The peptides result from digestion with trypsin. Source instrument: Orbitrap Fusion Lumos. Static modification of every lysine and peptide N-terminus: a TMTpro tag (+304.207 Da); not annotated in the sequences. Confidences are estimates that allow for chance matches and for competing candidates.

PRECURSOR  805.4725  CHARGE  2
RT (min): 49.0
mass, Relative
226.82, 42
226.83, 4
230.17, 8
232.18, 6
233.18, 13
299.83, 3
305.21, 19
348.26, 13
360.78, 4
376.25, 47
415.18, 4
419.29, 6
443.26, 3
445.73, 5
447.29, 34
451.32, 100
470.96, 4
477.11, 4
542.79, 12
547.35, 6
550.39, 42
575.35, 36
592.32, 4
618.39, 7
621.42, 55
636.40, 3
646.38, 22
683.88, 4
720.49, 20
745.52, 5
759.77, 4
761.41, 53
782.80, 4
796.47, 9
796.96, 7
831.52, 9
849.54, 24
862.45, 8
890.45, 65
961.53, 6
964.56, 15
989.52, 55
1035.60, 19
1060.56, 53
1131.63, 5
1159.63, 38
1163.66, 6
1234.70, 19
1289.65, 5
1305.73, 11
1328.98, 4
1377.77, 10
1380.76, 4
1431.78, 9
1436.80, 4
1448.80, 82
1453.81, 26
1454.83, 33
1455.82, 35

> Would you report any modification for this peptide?
No, none.

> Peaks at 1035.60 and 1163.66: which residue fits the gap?
Delta = 128.06; match: glutamine (Q) (residue mass 128.06).

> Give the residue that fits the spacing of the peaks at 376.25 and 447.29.
A gap of 71.04 fits alanine (A), residue mass 71.04.

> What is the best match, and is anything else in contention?
AAQADEVAVK 0.99

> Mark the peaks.
305.21	tag ion
348.26	a1
376.25	b1
415.18	int(ADEV)
419.29	a2
447.29	b2
451.32	y1
547.35	a3
550.39	y2
575.35	b3
618.39	a4
621.42	y3
646.38	b4
720.49	y4
761.41	b5
796.47	prec-18(2+)
796.96	prec-17(2+)
831.52	y5-18
849.54	y5
862.45	a6
890.45	b6
961.53	a7
964.56	y6
989.52	b7
1035.60	y7
1060.56	b8
1131.63	a9
1159.63	b9
1163.66	y8
1234.70	y9

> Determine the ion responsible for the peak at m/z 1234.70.
That's y9 at m/z 1234.70, in other words the last 9 residues (AQADEVAVK), charge 1+.

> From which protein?
NAD-dependent malic enzyme (maeA, Q6MJE4), residues 529 to 538.